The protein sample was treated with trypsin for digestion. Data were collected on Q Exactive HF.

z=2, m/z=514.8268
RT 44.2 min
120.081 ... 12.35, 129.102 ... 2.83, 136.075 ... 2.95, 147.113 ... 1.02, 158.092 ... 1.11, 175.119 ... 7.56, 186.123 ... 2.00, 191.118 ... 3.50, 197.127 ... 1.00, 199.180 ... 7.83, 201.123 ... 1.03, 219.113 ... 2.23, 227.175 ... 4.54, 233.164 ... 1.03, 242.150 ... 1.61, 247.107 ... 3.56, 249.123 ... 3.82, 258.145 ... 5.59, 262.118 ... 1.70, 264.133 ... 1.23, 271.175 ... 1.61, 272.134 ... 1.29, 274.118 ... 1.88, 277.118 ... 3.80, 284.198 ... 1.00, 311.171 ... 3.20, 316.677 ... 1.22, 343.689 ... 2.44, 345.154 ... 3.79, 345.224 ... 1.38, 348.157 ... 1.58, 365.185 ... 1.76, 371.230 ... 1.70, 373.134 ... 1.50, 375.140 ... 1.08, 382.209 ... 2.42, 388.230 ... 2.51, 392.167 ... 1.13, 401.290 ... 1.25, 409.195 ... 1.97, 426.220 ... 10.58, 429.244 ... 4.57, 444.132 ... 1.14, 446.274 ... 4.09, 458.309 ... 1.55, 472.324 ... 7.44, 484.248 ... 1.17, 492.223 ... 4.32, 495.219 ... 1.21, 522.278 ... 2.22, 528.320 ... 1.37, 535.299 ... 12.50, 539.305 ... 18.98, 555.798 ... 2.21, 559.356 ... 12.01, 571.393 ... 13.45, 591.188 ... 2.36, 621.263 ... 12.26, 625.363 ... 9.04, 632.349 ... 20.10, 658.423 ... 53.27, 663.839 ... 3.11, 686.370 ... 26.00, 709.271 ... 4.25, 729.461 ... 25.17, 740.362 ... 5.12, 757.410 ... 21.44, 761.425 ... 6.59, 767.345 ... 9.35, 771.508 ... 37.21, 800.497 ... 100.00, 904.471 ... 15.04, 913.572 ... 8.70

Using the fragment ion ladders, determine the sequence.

Neutral mass 1027.639 Da (precursor m/z 514.8268, 2+).

y series, reading in from the C-terminus, initial value water plus a proton (19.018):
y1 175.119: +156.101 = R
y3 401.290: +226.171 = possibly L/I + L/I
y4 472.324: +71.034 = A
y5 571.393: +99.069 = V
y6 658.423: +87.030 = S
y7 771.508: +113.085 = L/I
MH+ minus the last y ion: 257.14 = a mass that would fit E + K, or R + T

b series from the N-terminal end, starting value H+ (1.007):
b ion 258.145: +257.138 = a mass that would fit E + K, or R + T
b ion 371.230: +113.085 = L/I

So far the sequence reads (257.138 Da)LSVA(226.171 Da)R, with masses in place of the unread parts. Each L may be isoleucine.

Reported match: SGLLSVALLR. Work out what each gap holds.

The gap of 257.138 is SGL, calculated 257.138.
The gap of 226.171 is LL, calculated 226.168.
Whole peptide: calculated 1027.639 Da, measured 1027.639.

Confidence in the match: 0.99
Fragment annotation: 158.09 -> y1-NH3 | 175.12 -> y1 | 258.15 -> b3 | 271.18 -> y2-NH3 | 284.20 -> internal GLL | 371.23 -> b4 | 401.29 -> y3 | 472.32 -> y4 | 571.39 -> y5 | 658.42 -> y6 | 771.51 -> y7
Likely co-fragmented peptide: LLAGLLTGIR (2+, m/z 513.84): 227.18 -> b2 | 345.22 -> y3 | 446.27 -> y4 | 559.36 -> y5 | 729.46 -> y7 | 800.50 -> y8